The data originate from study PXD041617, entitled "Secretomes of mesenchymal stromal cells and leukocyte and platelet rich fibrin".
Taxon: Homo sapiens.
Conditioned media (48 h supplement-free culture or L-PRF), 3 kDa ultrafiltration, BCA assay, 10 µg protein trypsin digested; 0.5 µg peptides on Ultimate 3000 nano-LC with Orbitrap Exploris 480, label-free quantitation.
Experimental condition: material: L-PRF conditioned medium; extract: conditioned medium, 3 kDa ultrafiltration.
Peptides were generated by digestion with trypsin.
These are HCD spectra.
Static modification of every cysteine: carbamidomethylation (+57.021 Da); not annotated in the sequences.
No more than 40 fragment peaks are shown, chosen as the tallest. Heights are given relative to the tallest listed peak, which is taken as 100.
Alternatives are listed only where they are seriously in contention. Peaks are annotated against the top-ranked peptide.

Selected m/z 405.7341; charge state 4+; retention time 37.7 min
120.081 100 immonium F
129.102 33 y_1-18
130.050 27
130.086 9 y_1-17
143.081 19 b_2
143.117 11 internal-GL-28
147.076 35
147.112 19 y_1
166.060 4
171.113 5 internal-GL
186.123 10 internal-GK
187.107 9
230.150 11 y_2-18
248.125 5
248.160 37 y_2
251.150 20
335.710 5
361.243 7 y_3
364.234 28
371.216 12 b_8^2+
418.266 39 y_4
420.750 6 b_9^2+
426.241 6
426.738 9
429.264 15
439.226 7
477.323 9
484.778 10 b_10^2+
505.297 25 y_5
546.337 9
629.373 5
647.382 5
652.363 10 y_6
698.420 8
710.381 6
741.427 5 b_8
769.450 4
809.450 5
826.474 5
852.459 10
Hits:
1. AAGKGKLDVQFSGLTK	almost certain
Formula: C72H122N20O22
Monoisotopic mass: 1618.9043 Da
Matched intensity: 61%
Bond coverage: 9 of 15
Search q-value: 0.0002